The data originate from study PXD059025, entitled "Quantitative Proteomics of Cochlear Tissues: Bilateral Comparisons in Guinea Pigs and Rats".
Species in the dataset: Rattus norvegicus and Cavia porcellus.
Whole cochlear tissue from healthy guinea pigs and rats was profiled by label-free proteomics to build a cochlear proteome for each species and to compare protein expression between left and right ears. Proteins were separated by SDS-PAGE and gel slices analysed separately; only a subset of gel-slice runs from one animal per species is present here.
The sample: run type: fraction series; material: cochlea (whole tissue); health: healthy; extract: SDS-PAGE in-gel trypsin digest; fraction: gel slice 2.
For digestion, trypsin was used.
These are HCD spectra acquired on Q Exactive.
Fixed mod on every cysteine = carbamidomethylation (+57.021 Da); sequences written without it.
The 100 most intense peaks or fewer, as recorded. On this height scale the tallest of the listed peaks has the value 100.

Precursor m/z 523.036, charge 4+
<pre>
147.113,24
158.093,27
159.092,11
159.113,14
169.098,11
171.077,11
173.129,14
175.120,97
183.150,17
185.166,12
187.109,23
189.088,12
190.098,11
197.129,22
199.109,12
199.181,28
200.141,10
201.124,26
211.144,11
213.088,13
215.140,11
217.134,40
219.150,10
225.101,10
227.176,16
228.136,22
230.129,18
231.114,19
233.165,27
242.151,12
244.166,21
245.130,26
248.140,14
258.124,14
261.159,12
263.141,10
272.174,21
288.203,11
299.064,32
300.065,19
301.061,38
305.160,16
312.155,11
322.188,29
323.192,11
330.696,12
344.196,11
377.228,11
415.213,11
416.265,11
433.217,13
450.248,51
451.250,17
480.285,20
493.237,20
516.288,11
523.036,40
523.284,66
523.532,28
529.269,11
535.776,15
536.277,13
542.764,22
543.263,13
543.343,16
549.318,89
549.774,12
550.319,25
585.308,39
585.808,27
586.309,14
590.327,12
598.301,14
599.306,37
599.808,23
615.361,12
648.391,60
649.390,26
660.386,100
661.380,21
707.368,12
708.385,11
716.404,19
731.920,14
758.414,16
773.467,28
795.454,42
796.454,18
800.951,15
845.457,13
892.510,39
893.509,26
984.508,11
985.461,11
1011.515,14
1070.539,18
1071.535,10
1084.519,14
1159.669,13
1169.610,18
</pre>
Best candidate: VSTDSHFRPGIPFVVQFR (prob. 99%)
PTMs: none
Matched intensity: 36%
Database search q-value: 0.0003
Organism: Cavia porcellus
Identified fragments: 175.120 y1+, 322.188 y2+, 450.248 y3+, 549.318 y4+, 648.391 y5+, 795.454 y6+, 892.510 y7+, 1159.669 y10+, 731.920 y12++, 187.109 b2+, 1084.519 b10+, 542.764 b10++, 599.306 b11++, 158.093 y1-NH3+, 305.160 y2-NH3+, 433.217 y3-NH3+, 169.098 b2-H2O+, 159.113 a2+, 344.196 PFV internal, 323.192 y2+ isotope, 451.250 y3+ isotope, 543.263 b10++ isotope, 550.319 y4+ isotope, 599.808 b11++ isotope, 649.390 y5+ isotope, 796.454 y6+ isotope, 893.509 y7+ isotope